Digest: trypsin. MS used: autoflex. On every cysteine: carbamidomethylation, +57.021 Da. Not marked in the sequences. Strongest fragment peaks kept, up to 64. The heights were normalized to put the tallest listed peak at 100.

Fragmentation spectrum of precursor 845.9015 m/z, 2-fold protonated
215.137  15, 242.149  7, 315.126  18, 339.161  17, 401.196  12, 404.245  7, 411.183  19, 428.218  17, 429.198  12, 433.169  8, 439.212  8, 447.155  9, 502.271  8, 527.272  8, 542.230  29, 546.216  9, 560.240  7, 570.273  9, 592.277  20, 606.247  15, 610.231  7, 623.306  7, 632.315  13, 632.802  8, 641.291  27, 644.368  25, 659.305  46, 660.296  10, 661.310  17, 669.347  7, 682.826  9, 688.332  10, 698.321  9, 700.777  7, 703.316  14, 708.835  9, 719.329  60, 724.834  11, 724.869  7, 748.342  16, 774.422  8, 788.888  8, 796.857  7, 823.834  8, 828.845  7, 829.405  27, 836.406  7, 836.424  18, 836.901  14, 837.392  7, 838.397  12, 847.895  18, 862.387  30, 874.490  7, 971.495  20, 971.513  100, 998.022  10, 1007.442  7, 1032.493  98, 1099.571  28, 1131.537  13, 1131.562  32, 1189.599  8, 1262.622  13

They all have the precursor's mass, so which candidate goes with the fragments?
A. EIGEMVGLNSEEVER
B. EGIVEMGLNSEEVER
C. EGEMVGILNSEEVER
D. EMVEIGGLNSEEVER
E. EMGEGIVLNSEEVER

A

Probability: 0.99
Peak assignments:
661.310: y(5)
748.342: y(6)
862.387: y(7)
1032.493: y(9)
1131.562: y(10)
1262.622: y(11)
724.834: y(13)++
429.198: b(4)
560.240: b(5)
659.305: b(6)
829.405: b(8)
411.183: b(4)-H2O
542.230: b(5)-H2O
641.291: b(6)-H2O
698.321: b(7)-H2O
215.137: a(2)
836.901: p-H2O++
837.392: p-NH3++
Looks chimeric with: IGAADYQPTEQDILR, charge 2, m/z 845.43; its peaks: b(3) 242.149, y(5) 644.368, b(7) 719.329, y(8) 971.513, y(9) 1099.571